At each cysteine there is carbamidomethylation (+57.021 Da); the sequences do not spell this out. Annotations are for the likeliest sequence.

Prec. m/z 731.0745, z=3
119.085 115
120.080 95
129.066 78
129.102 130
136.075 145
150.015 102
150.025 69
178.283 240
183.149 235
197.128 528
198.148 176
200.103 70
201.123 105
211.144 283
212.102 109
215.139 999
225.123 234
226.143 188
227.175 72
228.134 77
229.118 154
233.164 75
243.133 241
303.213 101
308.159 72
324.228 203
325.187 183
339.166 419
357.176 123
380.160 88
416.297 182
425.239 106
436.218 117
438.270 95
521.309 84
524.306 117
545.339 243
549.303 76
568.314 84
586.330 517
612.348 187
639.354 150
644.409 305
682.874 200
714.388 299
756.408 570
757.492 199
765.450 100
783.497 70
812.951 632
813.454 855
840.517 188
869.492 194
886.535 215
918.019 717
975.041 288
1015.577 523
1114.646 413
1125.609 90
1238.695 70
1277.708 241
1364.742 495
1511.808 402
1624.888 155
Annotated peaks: 303.213 -> y2; 416.297 -> y3; 545.339 -> y4; 644.409 -> y5; 757.492 -> y6; 886.535 -> y7; 1015.577 -> y8; 1114.646 -> y9; 1277.708 -> y10; 639.354 -> y10²⁺; 1364.742 -> y11; 682.874 -> y11²⁺; 1511.808 -> y12; 756.408 -> y12²⁺; 1624.888 -> y13; 812.951 -> y13²⁺; 869.492 -> y14²⁺; 918.019 -> y15²⁺; 612.348 -> y15³⁺; 975.041 -> y16²⁺; 243.133 -> b2; 357.176 -> b3; 129.102 -> y1-H2O; 225.123 -> b2-H2O; 339.166 -> b3-H2O; 436.218 -> b4-H2O; 549.303 -> b5-H2O; 215.139 -> a2; 183.149 -> int. PL-CO; 201.123 -> int. VE-CO; 211.144 -> int. PL; 212.102 -> int. NP; 227.175 -> int. LL; 228.134 -> int. IN; 229.118 -> int. VE; 324.228 -> int. PLL; 325.187 -> int. INP; 438.270 -> int. INPL; 120.080 -> imm. F; 136.075 -> imm. Y; 813.454 -> y13²⁺ M+1
ID: EINPLLFSYVEELVEIRK
P(correct): 0.99
Other candidates: none found
Elemental formula: C102H163N23O30
Monoisotopic mass: 2190.1936 Da
Explained intensity: 76%
Bonds covered: 15 of 17
Organism: Homo sapiens
Precursor neutral mass: 2190.202 Da

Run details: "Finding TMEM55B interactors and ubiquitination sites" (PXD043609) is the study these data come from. The specimen is from Homo sapiens. The study asks how the lysosomal protein TMEM55B coordinates cellular responses to oxidative stress. GFP-tagged TMEM55B (wild type or the PPXY-motif mutant P66A) was immunoprecipitated from U2OS cells treated with or without sodium arsenite, and the interactors and ubiquitination sites of TMEM55B were identified by mass spectrometry. Experimental condition: strain: U2OS; material: cells; genotype: overexpression of TMEM55B-GFP; extract: GFP immunoprecipitation, gel bands. The peptides come from proteins digested with trypsin. Instrument used: Orbitrap Fusion Lumos. Fragmentation used: HCD.